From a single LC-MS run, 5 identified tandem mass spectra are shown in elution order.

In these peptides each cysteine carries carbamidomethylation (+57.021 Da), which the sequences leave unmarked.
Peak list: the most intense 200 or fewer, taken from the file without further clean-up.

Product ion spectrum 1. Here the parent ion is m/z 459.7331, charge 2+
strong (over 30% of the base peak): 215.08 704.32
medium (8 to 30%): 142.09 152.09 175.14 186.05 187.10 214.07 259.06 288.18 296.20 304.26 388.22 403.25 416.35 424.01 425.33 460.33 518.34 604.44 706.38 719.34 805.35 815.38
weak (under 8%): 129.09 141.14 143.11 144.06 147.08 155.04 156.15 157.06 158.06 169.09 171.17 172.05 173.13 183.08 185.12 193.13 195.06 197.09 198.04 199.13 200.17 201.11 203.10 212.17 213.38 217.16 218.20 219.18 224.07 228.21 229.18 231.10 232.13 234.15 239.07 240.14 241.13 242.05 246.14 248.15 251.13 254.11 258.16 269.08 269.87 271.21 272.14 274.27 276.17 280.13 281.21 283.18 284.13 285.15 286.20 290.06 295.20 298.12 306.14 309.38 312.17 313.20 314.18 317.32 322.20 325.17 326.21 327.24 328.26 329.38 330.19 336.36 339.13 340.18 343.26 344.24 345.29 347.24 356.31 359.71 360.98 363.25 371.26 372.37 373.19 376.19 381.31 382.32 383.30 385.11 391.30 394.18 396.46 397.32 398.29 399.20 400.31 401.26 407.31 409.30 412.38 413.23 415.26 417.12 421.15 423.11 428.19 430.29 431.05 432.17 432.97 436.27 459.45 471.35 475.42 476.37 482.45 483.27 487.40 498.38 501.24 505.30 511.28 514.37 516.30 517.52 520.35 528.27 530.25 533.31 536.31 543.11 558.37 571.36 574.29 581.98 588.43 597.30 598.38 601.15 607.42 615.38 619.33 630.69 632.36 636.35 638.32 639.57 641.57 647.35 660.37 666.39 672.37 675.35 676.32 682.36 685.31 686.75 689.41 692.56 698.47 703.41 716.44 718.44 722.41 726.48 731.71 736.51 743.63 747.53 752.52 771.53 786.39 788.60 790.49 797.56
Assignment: LTGEDVER, high
Modified residues: none; Theoretical neutral mass: 917.4454 Da; Error: +6.8 ppm; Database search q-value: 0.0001
Fragment ions: 175.14 = y1 | 304.26 = y2 | 403.25 = y3 | 518.34 = y4 | 647.35 = y5 | 704.32 = y6 | 805.35 = y7 | 215.08 = b2 | 272.14 = b3 | 401.26 = b4 | 516.30 = b5 | 615.38 = b6 | 187.10 = a2

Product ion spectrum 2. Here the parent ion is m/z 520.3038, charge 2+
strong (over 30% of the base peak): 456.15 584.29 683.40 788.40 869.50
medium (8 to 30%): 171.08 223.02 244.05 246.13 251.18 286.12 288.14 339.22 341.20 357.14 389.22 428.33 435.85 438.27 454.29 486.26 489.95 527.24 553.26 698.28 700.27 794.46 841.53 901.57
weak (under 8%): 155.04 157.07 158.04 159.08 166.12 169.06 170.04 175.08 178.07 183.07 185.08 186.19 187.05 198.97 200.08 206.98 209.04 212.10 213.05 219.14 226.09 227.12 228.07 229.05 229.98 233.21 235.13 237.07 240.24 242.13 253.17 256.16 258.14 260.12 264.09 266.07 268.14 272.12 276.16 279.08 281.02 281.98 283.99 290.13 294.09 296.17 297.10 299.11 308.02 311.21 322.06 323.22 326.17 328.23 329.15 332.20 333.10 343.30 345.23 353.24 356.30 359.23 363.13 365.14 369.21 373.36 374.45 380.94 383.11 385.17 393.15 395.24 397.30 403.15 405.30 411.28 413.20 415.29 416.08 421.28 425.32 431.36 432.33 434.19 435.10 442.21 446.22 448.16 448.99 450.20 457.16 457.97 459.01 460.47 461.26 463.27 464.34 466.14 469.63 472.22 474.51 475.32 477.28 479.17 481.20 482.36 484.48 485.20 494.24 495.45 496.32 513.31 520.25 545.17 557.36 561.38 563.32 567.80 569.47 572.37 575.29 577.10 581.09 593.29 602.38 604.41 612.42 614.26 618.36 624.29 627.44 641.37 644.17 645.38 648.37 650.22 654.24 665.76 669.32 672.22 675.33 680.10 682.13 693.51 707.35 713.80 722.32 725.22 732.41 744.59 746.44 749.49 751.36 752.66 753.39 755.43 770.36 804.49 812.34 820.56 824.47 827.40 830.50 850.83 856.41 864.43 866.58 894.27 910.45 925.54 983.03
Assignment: AVGEVAPGIAR, high
Modified residues: none; Theoretical neutral mass: 1038.5822 Da; Error: +10.4 ppm; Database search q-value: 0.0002
Fragment ions: 175.08 = y1 | 246.13 = y2 | 359.23 = y3 | 584.29 = y6 | 683.40 = y7 | 869.50 = y9 | 171.08 = b2 | 357.14 = b4 | 456.15 = b5 | 527.24 = b6 | 624.29 = b7 | 794.46 = b9 | 341.20 = y3-H2O | 339.22 = b4-H2O | 438.27 = b5-H2O | 200.08 = a3 | 329.15 = a4 | 457.16 = b5 isotope

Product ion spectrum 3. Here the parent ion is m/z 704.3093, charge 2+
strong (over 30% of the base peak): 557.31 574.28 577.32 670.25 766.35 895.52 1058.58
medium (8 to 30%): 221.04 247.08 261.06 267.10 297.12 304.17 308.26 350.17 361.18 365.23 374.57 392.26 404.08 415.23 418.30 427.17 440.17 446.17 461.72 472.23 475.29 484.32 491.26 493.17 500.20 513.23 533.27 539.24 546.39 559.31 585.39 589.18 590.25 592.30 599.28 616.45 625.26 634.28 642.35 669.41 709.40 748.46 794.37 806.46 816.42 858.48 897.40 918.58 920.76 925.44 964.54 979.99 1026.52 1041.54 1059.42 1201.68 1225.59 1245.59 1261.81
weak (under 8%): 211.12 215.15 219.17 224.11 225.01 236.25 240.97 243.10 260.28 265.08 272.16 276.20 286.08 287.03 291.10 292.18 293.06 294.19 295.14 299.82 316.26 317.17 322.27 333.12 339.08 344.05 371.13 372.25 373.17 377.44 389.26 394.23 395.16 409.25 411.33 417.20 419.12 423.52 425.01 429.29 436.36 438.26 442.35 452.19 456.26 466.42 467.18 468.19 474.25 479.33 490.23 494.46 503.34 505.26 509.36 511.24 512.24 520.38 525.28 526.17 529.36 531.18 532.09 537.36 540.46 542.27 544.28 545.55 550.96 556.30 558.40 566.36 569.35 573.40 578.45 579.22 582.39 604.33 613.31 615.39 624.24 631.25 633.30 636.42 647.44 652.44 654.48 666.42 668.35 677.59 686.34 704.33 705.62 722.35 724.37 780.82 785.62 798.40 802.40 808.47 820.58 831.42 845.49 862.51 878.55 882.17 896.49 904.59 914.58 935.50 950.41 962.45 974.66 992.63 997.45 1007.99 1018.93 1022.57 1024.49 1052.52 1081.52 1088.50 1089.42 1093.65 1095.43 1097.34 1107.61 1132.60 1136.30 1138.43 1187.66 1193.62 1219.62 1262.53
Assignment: YGEYEGNETAFK, high
Modified residues: none; Theoretical neutral mass: 1406.5990 Da; Error: +3.6 ppm; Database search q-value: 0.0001
Fragment ions: 294.19 = y2 | 365.23 = y3 | 466.42 = y4 | 709.40 = y6 | 766.35 = y7 | 895.52 = y8 | 1058.58 = y9 | 221.04 = b2 | 350.17 = b3 | 513.23 = b4 | 642.35 = b5 | 577.32 = y5-H2O | 1041.54 = y9-NH3 | 624.24 = b5-H2O | 925.44 = b8-NH3 | 322.27 = a3 | 578.45 = y5-H2O isotope | 896.49 = y8 isotope | 1059.42 = y9 isotope

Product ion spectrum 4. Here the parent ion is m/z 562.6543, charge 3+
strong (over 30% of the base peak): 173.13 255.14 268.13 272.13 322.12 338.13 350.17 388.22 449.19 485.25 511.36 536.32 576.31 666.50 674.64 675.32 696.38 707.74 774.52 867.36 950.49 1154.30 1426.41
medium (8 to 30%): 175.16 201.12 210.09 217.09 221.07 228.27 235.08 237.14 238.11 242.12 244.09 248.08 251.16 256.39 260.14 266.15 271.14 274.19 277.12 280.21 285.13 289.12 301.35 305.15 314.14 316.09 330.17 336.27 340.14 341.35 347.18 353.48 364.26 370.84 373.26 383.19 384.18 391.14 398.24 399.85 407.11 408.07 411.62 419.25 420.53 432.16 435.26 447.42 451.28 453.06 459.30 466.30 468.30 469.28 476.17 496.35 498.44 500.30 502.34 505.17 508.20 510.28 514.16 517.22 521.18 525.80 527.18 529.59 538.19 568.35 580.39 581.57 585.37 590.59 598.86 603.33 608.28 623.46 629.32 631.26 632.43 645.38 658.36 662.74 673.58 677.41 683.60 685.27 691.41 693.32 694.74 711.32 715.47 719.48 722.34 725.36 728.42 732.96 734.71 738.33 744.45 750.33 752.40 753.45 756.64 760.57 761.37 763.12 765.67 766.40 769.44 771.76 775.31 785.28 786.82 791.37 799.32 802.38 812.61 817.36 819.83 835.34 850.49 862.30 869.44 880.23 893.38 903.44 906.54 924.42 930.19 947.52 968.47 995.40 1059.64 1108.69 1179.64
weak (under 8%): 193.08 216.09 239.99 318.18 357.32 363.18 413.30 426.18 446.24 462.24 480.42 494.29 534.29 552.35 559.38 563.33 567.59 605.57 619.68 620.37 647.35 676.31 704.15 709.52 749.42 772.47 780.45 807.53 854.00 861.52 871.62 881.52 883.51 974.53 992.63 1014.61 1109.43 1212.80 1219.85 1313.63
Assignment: GSQPHALKDELHLLK, high
Modified residues: none; Theoretical neutral mass: 1684.9261 Da; Error: +8.9 ppm; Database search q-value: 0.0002
Fragment ions: 260.14 = y2 | 373.26 = y3 | 510.28 = y4 | 623.46 = y5 | 752.40 = y6 | 867.36 = y7 | 498.44 = y8++ | 1108.69 = y9 | 1179.64 = y10 | 590.59 = y10++ | 707.74 = y12++ | 691.41 = b7 | 1313.63 = b12 | 255.14 = b3-H2O

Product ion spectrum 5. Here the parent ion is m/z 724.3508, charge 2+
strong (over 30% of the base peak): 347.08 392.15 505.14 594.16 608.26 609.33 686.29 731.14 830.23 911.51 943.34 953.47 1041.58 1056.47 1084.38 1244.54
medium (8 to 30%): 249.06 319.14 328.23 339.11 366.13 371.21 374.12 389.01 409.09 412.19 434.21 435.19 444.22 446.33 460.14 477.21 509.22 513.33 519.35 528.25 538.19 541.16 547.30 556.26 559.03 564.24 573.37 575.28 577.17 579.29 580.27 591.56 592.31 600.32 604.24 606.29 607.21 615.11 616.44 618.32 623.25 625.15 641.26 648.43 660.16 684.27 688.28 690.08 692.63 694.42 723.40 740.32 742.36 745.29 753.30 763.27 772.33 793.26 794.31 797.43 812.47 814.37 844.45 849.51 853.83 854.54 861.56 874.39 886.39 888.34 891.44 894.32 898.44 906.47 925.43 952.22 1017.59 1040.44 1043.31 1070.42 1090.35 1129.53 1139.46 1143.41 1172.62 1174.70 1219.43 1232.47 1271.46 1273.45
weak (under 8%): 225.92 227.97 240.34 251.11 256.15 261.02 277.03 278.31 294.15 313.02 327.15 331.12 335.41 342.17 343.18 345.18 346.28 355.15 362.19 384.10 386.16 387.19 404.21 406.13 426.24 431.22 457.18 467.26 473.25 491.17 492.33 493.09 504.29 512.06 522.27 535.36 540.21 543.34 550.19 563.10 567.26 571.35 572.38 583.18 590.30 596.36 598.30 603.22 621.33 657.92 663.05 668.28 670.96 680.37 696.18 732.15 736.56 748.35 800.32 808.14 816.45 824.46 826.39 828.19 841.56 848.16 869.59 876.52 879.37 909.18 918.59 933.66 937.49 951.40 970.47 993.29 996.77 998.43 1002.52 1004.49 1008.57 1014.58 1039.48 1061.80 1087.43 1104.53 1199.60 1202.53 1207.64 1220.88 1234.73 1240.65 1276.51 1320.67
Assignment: DLYIIVHCDDGK, high
Modified residues: only the fixed ones; Theoretical neutral mass: 1446.6813 Da; Error: +4.0 ppm; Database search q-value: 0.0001; From protein: Hypothetical_protein_conserved (CGC20_24385, A0A3S5H5H8)
Fragment ions: 319.14 = y3 | 434.21 = y4 | 594.16 = y5 | 731.14 = y6 | 366.13 = y6++ | 830.23 = y7 | 943.34 = y8 | 1056.47 = y9 | 1219.43 = y10 | 392.15 = b3 | 505.14 = b4 | 618.32 = b5 | 1129.53 = b9 | 1244.54 = b10 | 577.17 = y5-NH3 | 374.12 = b3-H2O | 600.32 = b5-H2O | 477.21 = a4 | 590.30 = a5 | 732.15 = y6 isotope

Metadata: The sample was taken from Leishmania donovani. Recorded for this sample: strain: HU3; material: promastigote cells; time: mid-logarithmic growth phase; medium: RPMI with 10% fetal bovine serum and hemin. Digestion was done with trypsin. The spectra were recorded on LTQ Orbitrap Velos. MS2 resolution: low (0.5 m/z tolerance).